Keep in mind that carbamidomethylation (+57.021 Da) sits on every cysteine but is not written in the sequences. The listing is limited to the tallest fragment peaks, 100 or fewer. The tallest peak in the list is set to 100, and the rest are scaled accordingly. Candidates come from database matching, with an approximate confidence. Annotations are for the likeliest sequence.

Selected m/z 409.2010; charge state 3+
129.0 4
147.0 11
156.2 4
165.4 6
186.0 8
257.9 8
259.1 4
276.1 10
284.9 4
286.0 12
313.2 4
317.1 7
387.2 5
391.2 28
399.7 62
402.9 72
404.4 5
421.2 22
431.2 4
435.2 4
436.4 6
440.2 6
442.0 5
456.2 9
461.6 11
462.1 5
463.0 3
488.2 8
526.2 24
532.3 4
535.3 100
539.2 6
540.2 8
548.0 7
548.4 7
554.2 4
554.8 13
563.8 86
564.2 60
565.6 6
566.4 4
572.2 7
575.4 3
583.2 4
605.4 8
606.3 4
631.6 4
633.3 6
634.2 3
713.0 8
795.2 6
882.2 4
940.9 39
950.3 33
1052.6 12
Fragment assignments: y1 147.0 | y2 276.1 | b3 286.0 | y5^2 317.1 | y7^2 421.2 | b5 456.2 | y8-H2O^2 461.6 | y9-H2O^2 526.2 | y9^2 535.3 | b10^2 540.2 | y10-H2O^2 554.8 | y10^2 563.8 | y5 633.3 | y5 isotope 634.2 | b9 950.3
Hits:
1. VGEVAHPMEEK - 99%
PTMs: none; Formula: C52H84N14O18S; Precursor mass error: +0.2 ppm; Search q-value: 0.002; Protein: Desulfoferrodoxin (dfx, A0A975BW55); Position in protein: 64-74; Protein's organism: Desulfonema magnum

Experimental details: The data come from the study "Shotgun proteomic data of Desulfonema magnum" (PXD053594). Sample origin: Desulfonema magnum str. Montpellier. The digest was prepared with trypsin. Spectrometer: Bruker Daltonics amaZon series. Expect fragment mass errors of up to 0.5 m/z.